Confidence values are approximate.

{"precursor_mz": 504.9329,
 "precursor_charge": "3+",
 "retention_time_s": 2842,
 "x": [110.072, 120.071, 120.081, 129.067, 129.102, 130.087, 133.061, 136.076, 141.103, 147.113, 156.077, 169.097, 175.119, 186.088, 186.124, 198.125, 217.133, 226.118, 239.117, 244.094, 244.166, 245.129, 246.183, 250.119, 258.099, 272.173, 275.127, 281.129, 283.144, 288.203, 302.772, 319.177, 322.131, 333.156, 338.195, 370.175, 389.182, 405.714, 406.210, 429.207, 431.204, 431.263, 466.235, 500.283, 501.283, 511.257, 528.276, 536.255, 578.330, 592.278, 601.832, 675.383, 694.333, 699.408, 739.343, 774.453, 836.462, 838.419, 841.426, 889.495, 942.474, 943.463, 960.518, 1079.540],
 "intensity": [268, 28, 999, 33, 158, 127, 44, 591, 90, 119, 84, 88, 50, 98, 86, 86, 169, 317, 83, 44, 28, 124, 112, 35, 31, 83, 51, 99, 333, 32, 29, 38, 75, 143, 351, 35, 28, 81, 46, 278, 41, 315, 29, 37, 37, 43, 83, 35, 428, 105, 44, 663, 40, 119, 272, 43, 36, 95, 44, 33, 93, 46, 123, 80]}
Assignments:
y1: 147.113
y2: 246.183
y4: 431.263
y5: 578.330
y6: 675.383
y6^2: 338.195
y7: 774.453
y9: 960.518
y11^2: 601.832
b6: 739.343
b6^2: 370.175
b7: 838.419
y1-H2O: 129.102
y1-NH3: 130.087
b4-NH3: 536.255
a2: 283.144
internal GQ: 186.088
internal PF-CO: 217.133
internal PF: 245.129
internal FGQ: 333.156
internal YGK[Carbamidomethyl]: 406.210
internal GK[Carbamidomethyl]AD: 429.207
immonium F: 120.081
immonium Y: 136.076
Rank 1: FYGK[Carbamidomethyl]ADVPFGQVK
Match confidence: 70%
Precursor neutral mass: 1511.777 Da

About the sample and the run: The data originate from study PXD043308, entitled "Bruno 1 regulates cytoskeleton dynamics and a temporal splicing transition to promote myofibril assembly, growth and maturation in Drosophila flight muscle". The sample was prepared from Drosophila melanogaster. The sample: material: flight muscle. The protease used was trypsin. Acquired on Q Exactive HF with HCD.